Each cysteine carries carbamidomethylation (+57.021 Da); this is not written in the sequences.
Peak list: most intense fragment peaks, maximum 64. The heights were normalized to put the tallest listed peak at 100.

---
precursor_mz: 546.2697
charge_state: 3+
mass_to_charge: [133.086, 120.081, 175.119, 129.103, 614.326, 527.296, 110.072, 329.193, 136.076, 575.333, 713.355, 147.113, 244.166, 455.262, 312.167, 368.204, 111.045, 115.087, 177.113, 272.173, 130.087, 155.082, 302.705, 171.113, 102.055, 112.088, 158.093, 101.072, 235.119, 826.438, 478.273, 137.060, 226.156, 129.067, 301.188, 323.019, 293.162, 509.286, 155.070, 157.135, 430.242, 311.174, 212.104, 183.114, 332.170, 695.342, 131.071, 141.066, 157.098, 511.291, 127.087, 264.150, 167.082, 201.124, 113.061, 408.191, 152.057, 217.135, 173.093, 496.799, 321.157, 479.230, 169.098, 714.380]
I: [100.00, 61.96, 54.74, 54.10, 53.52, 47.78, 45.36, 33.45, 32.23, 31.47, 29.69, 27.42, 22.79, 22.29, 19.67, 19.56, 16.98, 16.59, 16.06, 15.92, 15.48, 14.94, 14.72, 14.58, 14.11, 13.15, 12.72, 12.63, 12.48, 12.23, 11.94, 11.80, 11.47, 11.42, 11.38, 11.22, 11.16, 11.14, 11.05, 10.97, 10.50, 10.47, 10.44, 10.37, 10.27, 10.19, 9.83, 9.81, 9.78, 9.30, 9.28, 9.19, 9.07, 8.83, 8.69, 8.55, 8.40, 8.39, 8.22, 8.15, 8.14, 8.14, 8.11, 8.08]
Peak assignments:
175.119 → y1+ +R
329.193 → y3+ +PG
430.242 → y4+ +T
527.296 → y5+ +P
264.150 → y5++
614.326 → y6+ +S
201.124 → b2+ +LS
158.093 → y1-NH3+
312.167 → y3-NH3+
509.286 → y5-H2O+
183.114 → b2-H2O+
511.291 → b6-H3PO4+
826.438 → b9-H3PO4+
112.088 → imm. R-NH3
Best candidate: LSIGS[+79.9663]ASDIVSPTPGR
ID confidence: 50%
Other candidates: LSIGSAS[+79.9663]DIVSPTPGR, 35%; LS[+79.9663]IGSASDIVSPTPGR, 10%

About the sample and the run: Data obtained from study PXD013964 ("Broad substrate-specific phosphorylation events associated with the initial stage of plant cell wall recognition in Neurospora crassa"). organism=Neurospora crassa. Sample conditions: strain: FGSC 2489; genotype: wild type; medium: Vogel's salts, pre-grown on 2% sucrose; treatment: D-galacturonic acid + L-rhamnose; dose: 1 mM each; time: 2 minute; extract: IMAC phosphopeptide enrichment. Instrument: Q Exactive.